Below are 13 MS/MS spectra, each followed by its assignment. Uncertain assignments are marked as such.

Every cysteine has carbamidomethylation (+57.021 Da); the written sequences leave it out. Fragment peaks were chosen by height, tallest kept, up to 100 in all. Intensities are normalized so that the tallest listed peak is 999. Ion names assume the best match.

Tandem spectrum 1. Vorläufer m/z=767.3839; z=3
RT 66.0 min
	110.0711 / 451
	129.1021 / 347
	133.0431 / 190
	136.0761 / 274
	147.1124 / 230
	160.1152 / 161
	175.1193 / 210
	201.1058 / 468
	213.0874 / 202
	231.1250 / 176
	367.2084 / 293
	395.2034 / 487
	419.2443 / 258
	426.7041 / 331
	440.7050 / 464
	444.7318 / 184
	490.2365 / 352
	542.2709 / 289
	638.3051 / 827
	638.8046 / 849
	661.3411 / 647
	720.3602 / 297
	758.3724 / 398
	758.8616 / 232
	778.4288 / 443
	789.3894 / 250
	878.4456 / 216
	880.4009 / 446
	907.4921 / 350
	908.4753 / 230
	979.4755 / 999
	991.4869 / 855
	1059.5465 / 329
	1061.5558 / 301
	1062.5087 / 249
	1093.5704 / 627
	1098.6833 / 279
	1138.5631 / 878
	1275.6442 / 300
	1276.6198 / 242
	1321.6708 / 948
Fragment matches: 147.1124 -> y1 +K, 778.4288 -> y6, 907.4921 -> y7 +E, 1093.5704 -> y9 +SV, 1321.6708 -> y11 +PM, 661.3411 -> y11++, 720.3602 -> b6, 880.4009 -> b7 +C, 440.7050 -> b7++, 979.4755 -> b8 +V, 490.2365 -> b8++, 129.1021 -> y1-H2O, 638.8046 -> b11-H2O++, 213.0874 -> PN[Deamidated] internal, 110.0711 -> immonium H, 133.0431 -> immonium C(cam)
Leading candidate: KHPN[Deamidated]EICVPMSVEFEELLK, 0.80 or another sequence or form, 0.20

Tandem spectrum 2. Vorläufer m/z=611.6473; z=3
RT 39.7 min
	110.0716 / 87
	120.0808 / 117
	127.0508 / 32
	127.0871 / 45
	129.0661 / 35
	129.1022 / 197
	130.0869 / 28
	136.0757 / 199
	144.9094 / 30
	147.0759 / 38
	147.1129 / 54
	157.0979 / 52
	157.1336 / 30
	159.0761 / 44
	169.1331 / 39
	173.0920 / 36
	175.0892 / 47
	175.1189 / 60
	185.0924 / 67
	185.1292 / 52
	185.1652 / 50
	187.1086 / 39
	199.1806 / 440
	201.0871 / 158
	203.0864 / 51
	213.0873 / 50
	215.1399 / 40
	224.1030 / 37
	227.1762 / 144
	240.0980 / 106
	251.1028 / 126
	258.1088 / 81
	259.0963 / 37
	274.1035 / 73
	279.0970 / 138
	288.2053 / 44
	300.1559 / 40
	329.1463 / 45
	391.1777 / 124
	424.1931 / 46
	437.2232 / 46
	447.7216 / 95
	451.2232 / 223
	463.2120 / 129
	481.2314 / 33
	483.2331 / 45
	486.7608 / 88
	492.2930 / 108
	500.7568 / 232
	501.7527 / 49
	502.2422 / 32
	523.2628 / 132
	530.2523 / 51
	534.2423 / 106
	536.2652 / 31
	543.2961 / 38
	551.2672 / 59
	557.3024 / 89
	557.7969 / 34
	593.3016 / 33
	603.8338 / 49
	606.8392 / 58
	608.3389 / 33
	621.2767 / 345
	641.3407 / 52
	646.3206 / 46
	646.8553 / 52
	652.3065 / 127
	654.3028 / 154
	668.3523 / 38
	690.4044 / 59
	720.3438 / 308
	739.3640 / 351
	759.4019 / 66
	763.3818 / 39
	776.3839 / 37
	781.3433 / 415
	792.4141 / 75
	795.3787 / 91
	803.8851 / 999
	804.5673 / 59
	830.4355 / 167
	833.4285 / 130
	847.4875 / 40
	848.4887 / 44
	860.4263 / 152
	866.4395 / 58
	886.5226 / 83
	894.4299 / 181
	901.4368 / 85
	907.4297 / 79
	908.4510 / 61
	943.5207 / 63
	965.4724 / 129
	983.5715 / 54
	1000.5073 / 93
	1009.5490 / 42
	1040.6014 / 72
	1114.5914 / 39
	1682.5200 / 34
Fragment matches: 175.1189 -> y1 +R, 463.2120 -> y4 +ACG, 534.2423 -> y5 +A, 621.2767 -> y6 +S, 720.3438 -> y7 +V, 833.4285 -> y8 +I, 739.3640 -> y14++, 803.8851 -> y15++ +E, 860.4263 -> y16++ +I, 227.1762 -> b2 +LI, 901.4368 -> b8, 451.2232 -> b8++, 1000.5073 -> b9 +V, 500.7568 -> b9++, 557.3024 -> b10++ +I, 606.8392 -> b11++ +V, 795.3787 -> y15-NH3++, 641.3407 -> b12-H2O++, 199.1806 -> a2, 159.0761 -> SA internal, 187.1086 -> VS internal, 300.1559 -> IEG internal, 110.0716 -> immonium H
Leading candidate: LIEGLSHEVIVSAACGR with a sodium ion in place of a proton (+21.982 Da); the site is not settled, 0.90

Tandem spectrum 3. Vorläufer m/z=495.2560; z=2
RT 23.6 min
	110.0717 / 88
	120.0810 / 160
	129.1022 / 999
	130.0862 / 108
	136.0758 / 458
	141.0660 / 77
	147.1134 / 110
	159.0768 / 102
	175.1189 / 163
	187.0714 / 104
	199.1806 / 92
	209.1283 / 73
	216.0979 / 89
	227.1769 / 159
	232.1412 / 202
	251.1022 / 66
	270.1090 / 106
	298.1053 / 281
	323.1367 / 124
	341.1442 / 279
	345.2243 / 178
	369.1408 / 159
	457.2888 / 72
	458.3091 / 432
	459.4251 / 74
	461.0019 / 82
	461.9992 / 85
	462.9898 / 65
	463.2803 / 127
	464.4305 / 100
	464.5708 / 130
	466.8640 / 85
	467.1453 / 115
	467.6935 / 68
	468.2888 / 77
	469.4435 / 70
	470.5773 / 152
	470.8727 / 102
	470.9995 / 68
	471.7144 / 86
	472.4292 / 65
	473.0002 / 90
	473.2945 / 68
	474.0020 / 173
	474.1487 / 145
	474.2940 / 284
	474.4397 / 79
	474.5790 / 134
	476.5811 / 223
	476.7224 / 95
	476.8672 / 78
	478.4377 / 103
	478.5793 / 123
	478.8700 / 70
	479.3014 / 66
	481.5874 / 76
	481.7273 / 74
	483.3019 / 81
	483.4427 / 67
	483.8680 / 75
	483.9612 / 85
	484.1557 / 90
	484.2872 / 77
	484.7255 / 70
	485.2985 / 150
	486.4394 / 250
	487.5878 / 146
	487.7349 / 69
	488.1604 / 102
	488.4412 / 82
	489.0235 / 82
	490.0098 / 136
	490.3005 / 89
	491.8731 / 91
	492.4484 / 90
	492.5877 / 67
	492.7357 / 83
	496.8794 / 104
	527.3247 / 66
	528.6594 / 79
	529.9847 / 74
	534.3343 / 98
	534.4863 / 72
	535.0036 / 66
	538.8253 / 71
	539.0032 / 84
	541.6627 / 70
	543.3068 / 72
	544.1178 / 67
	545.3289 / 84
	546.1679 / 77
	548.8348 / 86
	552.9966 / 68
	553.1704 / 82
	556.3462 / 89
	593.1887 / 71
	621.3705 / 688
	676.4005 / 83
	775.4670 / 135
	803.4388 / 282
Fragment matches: 175.1189 -> y1 +R, 232.1412 -> y2 +G, 345.2243 -> y3 +I, 458.3091 -> y4 +L, 621.3705 -> y5 +Y, 803.4388 -> y7 +E[Dehydrated]A, 187.0714 -> b2 +AD, 298.1053 -> b3 +E[Dehydrated], 369.1408 -> b4 +A, 159.0768 -> a2, 270.1090 -> a3, 341.1442 -> a4, 136.0758 -> immonium Y
Leading candidate: ADE[Dehydrated]AYLIGR, 0.85 or another sequence or form, 0.15
Modifications: dehydration on E3; Order not fixed by the main ion series: A1-D2

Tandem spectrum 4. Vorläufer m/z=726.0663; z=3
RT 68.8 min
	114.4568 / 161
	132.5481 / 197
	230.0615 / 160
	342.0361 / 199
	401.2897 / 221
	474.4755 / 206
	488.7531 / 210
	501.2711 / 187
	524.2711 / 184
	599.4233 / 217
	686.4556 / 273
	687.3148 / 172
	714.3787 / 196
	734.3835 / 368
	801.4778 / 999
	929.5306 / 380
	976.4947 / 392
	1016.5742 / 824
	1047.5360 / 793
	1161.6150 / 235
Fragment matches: 401.2897 -> y3 +IIR, 599.4233 -> y5 +VV, 686.4556 -> y6 +S, 801.4778 -> y7 +N[Deamidated], 1016.5742 -> y9 +SQ, 976.4947 -> b8, 488.7531 -> b8++, 1047.5360 -> b9 +A, 524.2711 -> b9++
Leading candidate: KFESEILEAISQN[Deamidated]SVVIIR, 0.98
Modifications: deamidation on N13; Order not fixed by the main ion series: K1-E8, S11-Q12, I17-R19

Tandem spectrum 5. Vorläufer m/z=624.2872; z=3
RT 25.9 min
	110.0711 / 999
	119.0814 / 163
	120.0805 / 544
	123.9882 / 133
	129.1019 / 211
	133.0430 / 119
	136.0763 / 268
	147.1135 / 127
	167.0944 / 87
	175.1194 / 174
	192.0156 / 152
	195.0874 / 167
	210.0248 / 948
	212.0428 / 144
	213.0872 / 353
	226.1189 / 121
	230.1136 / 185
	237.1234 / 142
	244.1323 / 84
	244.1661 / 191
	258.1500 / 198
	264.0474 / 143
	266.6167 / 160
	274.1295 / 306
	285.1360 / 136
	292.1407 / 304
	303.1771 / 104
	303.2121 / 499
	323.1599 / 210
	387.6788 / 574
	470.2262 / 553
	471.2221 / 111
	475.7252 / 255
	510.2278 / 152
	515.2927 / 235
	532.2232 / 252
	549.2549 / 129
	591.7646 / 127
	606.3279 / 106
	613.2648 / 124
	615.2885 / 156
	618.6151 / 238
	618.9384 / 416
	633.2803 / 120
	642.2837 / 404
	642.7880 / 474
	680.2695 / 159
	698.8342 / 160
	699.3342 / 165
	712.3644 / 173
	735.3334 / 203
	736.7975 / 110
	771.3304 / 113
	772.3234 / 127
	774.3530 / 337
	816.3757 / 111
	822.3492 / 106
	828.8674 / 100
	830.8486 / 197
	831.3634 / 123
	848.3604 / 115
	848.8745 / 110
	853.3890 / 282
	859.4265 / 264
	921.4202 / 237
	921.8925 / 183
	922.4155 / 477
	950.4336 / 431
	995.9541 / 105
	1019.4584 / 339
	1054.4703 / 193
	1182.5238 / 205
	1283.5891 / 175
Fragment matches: 147.1135 -> y1 +K, 244.1661 -> y2 +P, 606.3279 -> y5 +SFQ, 853.3890 -> y7 +SC, 950.4336 -> y8 +P, 475.7252 -> y8++, 549.2549 -> y9++ +F, 195.0874 -> b2 +GH, 532.2232 -> b5 +AEH, 266.6167 -> b5++, 323.1599 -> b6++ +L, 774.3530 -> b7 +E, 387.6788 -> b7++, 921.4202 -> b8 +F, 633.2803 -> b11++ +PSC, 129.1019 -> y1-H2O, 167.0944 -> a2, 618.6151 -> parent-NH3+++, 110.0711 -> immonium H, 120.0805 -> immonium F, 133.0430 -> immonium C(cam)
Leading candidate: GHAEHLEFPSCSFQPK, 0.99
Modifications: only the fixed ones; Termini: one end was not made by the enzyme; Order not fixed by the main ion series: G1-H2, A3-H5, S10-C11, S12-Q14

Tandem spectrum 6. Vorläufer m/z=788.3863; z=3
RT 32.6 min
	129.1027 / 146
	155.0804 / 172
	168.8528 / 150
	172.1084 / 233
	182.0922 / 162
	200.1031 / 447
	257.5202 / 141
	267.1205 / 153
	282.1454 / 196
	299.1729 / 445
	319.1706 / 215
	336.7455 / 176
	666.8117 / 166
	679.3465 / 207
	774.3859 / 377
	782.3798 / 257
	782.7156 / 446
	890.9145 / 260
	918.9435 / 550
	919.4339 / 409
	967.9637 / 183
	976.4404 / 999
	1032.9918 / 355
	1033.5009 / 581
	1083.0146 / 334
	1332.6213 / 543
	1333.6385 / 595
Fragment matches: 319.1706 -> y3 +GSR, 1332.6213 -> y13, 666.8117 -> y13++, 890.9145 -> y17++, 919.4339 -> y18++ +G, 976.4404 -> y19++ +N, 1032.9918 -> y20++ +I, 200.1031 -> b2 +QA, 299.1729 -> b3 +V, 182.0922 -> b2-H2O, 282.1454 -> b3-NH3, 172.1084 -> a2, 782.3798 -> parent-H2O+++, 782.7156 -> parent-NH3+++, 155.0804 -> GP internal, 1033.5009 -> y20++ 13C
Leading candidate: QAVINGPN[Deamidated]VHPGASMVINEDGSR, 0.65 or QAVIN[Deamidated]GPNVHPGASMVINEDGSR, 0.20 or another sequence or form, 0.15
The site of the modification is ambiguous.

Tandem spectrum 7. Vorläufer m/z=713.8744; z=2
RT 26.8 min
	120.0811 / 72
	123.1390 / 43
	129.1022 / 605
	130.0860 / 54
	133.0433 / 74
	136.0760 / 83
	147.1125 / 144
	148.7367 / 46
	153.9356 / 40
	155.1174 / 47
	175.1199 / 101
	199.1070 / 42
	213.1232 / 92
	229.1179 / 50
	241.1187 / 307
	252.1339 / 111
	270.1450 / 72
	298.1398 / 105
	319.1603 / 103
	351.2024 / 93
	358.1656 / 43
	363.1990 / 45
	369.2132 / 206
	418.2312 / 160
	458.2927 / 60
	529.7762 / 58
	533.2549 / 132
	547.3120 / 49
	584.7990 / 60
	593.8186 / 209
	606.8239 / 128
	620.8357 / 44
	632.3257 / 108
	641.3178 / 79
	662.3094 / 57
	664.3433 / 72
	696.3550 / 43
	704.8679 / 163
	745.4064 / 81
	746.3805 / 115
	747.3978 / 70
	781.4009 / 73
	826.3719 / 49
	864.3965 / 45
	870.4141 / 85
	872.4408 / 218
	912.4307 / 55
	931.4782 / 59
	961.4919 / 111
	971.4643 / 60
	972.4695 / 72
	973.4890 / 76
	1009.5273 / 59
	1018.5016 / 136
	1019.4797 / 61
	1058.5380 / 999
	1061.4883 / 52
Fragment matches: 147.1125 -> y1 +K, 319.1603 -> y3 +GD, 418.2312 -> y4 +V, 533.2549 -> y5 +D, 632.3257 -> y6 +V, 745.4064 -> y7 +I, 961.4919 -> y9 +SE, 1058.5380 -> y10 +P, 529.7762 -> y10++, 593.8186 -> y11++ +K, 241.1187 -> b2 +[Delta:H(2)C(2)]-VD, 369.2132 -> b3 +K, 1009.5273 -> b9, 129.1022 -> y1-H2O, 130.0860 -> y1-NH3, 351.2024 -> b3-H2O, 664.3433 -> b6-H2O, 213.1232 -> a2, 704.8679 -> parent-H2O++, 641.3178 -> PSEIVD internal
Leading candidate: [Delta:H(2)C(2)]-VDKPSEIVDVGDK, 0.75 or another sequence or form, 0.25

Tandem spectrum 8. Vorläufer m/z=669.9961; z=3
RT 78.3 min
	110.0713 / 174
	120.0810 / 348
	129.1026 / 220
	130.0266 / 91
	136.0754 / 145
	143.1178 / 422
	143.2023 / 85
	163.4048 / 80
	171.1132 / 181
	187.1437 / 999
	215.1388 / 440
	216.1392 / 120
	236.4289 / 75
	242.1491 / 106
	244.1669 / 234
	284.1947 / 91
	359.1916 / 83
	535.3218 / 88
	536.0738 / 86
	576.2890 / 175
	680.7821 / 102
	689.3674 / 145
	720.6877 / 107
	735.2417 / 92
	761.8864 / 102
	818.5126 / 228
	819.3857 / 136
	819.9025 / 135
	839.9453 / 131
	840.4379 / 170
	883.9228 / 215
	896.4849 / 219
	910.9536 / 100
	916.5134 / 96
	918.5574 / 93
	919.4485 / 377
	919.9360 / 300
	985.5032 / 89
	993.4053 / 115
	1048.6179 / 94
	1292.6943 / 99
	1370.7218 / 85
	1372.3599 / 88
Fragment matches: 576.2890 -> y4, 689.3674 -> y5 +I, 916.5134 -> y7 +VQ, 761.8864 -> y12++, 819.3857 -> y13++ +D, 883.9228 -> y14++ +E, 919.4485 -> y15++ +A, 171.1132 -> b2 +GL, 242.1491 -> b3 +A, 993.4053 -> b9, 143.1178 -> a2
Leading candidate: GLAEDIENEVVQITWNR with a sodium ion in place of a proton (+21.982 Da) (unlocalised), 0.90

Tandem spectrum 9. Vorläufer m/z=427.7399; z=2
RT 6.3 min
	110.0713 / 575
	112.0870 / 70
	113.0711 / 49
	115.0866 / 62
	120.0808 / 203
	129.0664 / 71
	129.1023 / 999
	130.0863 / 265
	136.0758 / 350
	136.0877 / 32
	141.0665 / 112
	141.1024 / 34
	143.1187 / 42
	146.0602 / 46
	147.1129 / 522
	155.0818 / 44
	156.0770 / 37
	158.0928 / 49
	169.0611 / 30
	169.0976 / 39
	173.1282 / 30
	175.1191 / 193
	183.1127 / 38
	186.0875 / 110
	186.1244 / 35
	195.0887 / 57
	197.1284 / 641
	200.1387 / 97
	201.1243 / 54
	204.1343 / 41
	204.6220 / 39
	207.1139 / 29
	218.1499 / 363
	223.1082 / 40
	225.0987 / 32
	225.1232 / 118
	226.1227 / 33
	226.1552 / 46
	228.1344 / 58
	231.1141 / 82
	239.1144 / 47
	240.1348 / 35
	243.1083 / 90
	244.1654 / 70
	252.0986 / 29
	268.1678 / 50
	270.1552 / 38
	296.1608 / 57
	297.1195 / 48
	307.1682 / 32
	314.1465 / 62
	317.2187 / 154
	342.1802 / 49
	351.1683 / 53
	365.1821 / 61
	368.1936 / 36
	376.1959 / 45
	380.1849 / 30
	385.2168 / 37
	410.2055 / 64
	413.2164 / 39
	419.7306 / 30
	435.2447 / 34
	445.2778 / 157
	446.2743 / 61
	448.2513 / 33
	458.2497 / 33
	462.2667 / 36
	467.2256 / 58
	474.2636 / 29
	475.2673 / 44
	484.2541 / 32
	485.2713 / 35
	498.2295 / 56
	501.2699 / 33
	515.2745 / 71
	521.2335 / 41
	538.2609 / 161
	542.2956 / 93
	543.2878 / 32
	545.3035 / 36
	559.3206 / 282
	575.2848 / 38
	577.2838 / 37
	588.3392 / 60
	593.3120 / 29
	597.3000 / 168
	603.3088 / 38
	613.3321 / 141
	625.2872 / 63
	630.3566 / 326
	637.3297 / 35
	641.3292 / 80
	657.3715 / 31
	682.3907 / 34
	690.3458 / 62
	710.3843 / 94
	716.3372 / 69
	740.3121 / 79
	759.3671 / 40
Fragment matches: 147.1129 -> y1 +K, 218.1499 -> y2 +A, 317.2187 -> y3 +V, 445.2778 -> y4 +Q, 559.3206 -> y5 +N, 630.3566 -> y6 +A, 225.1232 -> b2 +[Glu->pyro-Glu]-EL, 296.1608 -> b3 +A, 410.2055 -> b4 +N, 538.2609 -> b5 +Q, 637.3297 -> b6 +V, 129.1023 -> y1-H2O, 130.0863 -> y1-NH3, 200.1387 -> y2-H2O, 201.1243 -> y2-NH3, 542.2956 -> y5-NH3, 613.3321 -> y6-NH3, 307.1682 -> y6-NH3++, 207.1139 -> b2-H2O, 521.2335 -> b5-NH3, 197.1284 -> a2, 268.1678 -> a3, 314.1465 -> ANQ internal, 342.1802 -> NQV internal, 413.2164 -> ANQV internal
Leading candidate: [Glu->pyro-Glu]-ELANQVAK, 0.75 or another sequence or form, 0.25

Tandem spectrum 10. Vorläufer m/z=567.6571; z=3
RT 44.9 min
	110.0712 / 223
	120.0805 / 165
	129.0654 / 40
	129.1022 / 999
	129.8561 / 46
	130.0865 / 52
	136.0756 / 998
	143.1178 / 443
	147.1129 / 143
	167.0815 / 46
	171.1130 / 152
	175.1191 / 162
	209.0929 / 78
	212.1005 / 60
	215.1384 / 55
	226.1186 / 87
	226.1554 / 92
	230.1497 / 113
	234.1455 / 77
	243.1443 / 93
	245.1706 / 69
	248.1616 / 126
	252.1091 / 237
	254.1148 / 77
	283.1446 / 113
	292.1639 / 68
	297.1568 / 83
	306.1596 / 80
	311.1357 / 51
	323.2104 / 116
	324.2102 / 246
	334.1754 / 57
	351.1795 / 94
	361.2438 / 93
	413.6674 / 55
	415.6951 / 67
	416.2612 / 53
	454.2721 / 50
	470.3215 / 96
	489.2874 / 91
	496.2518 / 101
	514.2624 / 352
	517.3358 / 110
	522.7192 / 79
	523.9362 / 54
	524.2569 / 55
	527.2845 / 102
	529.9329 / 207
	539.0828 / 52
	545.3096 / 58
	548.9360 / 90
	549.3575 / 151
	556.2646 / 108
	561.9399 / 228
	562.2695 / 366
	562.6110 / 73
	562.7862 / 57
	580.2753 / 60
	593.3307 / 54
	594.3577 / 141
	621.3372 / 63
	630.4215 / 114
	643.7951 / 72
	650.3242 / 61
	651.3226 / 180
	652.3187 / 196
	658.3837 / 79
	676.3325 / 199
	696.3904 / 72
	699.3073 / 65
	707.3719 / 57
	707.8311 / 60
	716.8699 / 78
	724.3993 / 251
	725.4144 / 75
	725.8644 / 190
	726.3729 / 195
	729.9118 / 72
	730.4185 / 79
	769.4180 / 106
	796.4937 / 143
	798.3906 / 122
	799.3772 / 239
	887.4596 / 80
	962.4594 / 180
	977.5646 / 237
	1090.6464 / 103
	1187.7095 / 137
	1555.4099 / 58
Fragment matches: 147.1129 -> y1 +K, 248.1616 -> y2 +T, 361.2438 -> y3 +I, 517.3358 -> y5 +GV, 630.4215 -> y6 +L, 977.5646 -> y9 +YT[Dehydrated]T, 489.2874 -> y9++, 1090.6464 -> y10 +L, 1187.7095 -> y11 +P, 594.3577 -> y11++, 729.9118 -> y14++ +PSS, 243.1443 -> b2 +KN, 514.2624 -> b5 +PSS, 306.1596 -> b6++ +P, 724.3993 -> b7 +L, 887.4596 -> b8 +Y, 621.3372 -> b12++, 129.1022 -> y1-H2O, 130.0865 -> y1-NH3, 230.1497 -> y2-H2O, 796.4937 -> y8-H2O, 226.1186 -> b2-NH3, 496.2518 -> b5-H2O, 297.1568 -> b6-H2O++, 707.3719 -> b7-NH3, 769.4180 -> b15-NH3++, 136.0756 -> immonium Y, 730.4185 -> y14++ 13C
Leading candidate: KNPSSPLYT[Dehydrated]TLGVITK, 0.45 or KNPSSPLYTT[Dehydrated]LGVITK, 0.45
The site of the modification is ambiguous.

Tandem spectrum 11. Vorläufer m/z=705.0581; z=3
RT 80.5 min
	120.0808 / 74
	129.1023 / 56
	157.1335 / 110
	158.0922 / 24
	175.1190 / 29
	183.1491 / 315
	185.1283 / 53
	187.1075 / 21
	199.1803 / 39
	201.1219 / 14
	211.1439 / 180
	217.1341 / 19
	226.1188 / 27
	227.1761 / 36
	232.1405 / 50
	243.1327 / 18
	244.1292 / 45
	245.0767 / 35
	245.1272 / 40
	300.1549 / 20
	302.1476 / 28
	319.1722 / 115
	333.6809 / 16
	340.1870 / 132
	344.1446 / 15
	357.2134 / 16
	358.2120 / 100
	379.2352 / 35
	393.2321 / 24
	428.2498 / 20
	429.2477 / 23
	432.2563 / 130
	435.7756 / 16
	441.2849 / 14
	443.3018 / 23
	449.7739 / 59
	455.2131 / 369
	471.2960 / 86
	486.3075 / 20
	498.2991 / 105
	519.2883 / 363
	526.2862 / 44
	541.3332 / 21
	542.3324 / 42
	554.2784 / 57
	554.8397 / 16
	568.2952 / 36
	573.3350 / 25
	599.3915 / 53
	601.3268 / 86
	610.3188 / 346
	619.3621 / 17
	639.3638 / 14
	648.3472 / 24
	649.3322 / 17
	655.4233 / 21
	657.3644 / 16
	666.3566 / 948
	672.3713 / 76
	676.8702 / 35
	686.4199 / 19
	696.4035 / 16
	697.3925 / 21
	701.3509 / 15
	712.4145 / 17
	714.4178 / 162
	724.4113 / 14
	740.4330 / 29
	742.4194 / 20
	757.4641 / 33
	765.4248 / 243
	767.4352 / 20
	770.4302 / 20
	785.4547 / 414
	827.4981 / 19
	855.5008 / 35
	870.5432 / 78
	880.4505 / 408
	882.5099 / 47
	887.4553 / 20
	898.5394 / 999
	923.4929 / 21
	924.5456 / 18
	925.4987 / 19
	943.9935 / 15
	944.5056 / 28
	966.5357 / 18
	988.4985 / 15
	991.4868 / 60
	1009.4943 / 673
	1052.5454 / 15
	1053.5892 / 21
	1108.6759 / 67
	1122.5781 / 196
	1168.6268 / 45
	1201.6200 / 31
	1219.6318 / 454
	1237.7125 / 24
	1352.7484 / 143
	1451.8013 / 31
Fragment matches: no ion series assigned
Leading candidate: unassigned

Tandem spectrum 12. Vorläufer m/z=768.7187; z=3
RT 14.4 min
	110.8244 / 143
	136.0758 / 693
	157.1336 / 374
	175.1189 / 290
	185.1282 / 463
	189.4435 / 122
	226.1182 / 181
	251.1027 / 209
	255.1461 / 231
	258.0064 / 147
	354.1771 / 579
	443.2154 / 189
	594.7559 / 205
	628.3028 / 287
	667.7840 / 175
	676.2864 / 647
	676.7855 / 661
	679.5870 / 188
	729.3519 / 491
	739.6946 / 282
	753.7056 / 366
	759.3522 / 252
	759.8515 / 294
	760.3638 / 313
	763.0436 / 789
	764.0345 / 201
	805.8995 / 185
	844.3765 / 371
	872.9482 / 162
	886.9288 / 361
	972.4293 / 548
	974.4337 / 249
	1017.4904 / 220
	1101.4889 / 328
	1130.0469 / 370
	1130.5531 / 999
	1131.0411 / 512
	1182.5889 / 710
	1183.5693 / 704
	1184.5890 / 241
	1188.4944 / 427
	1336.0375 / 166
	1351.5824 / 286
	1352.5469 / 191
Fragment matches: 175.1189 -> y1 +R, 443.2154 -> y3 +MH, 628.3028 -> y5 +GQ, 729.3519 -> y6 +T, 844.3765 -> y7 +D, 972.4293 -> y8 +Q, 1101.4889 -> y9 +E, 1188.4944 -> y10 +S, 594.7559 -> y10++, 1351.5824 -> y11 +Y, 676.2864 -> y11++, 667.7840 -> y11-NH3++, 759.3522 -> y13-H2O++, 763.0436 -> parent-NH3+++, 136.0758 -> immonium Y, 676.7855 -> y11++ 13C, 759.8515 -> y13-H2O++ 13C
Leading candidate: ELGIRTVAIYSEQDTGQMHR, 0.90
Modifications: none; Termini: one end was not made by the enzyme; Order not fixed by the main ion series: E1-I9, G16-Q17, M18-H19

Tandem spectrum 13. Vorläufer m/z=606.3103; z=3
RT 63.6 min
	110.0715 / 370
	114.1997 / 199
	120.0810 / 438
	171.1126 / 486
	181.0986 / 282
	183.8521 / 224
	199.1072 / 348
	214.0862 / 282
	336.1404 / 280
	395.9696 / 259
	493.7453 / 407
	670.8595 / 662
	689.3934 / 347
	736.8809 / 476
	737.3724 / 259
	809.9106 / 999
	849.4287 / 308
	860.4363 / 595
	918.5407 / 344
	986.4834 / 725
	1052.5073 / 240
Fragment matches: 689.3934 -> y7, 849.4287 -> y8 +C, 986.4834 -> y9 +H, 493.7453 -> y9++, 670.8595 -> y13++, 809.9106 -> y15++ +FM, 860.4363 -> y16++ +T, 199.1072 -> b2 +PT, 181.0986 -> b2-H2O, 171.1126 -> a2, 336.1404 -> FMG internal, 110.0715 -> immonium H, 120.0810 -> immonium F
Leading candidate: PTFMGLALHCIASVGSR, 0.90
Modifications: only the fixed ones; Termini: one end was not made by the enzyme; Order not fixed by the main ion series: F3-M4, G5-L8, I11-R17

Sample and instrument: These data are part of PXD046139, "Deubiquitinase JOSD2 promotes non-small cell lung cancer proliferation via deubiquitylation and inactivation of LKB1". The sample was obtained from Homo sapiens. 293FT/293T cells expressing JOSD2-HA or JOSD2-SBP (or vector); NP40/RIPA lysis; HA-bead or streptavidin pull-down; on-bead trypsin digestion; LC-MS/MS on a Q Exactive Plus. Experimental condition: material: cell lysate affinity pull-down. The protein sample was treated with trypsin for digestion. Mass spectrometer Q Exactive Plus, fragmentation HCD.